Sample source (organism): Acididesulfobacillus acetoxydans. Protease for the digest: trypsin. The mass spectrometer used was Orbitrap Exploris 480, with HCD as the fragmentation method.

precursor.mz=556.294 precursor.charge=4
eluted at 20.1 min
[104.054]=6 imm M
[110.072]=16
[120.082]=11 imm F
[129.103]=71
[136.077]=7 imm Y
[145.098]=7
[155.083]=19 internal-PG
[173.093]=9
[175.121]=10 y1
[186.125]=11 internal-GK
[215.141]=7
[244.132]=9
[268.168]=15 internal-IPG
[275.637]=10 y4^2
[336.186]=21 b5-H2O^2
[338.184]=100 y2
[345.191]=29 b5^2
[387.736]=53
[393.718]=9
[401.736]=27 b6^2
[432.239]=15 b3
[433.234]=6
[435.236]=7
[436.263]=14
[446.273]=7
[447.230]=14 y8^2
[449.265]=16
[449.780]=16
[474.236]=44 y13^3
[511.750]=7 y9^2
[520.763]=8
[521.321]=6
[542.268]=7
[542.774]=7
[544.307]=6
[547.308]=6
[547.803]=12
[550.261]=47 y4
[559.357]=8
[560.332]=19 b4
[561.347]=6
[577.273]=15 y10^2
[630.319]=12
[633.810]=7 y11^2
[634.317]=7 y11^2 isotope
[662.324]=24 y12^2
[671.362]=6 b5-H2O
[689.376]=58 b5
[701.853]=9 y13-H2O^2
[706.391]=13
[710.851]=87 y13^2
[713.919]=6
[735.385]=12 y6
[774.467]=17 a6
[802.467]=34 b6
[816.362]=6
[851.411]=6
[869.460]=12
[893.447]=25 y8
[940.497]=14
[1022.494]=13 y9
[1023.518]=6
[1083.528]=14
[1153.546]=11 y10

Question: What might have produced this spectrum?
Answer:
* RQFKEIPGIMEGTGKPDYR [0.99]

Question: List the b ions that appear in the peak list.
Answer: b3, b4, b5 and b6.

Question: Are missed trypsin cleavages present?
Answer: 2 missed, following R1 and K4.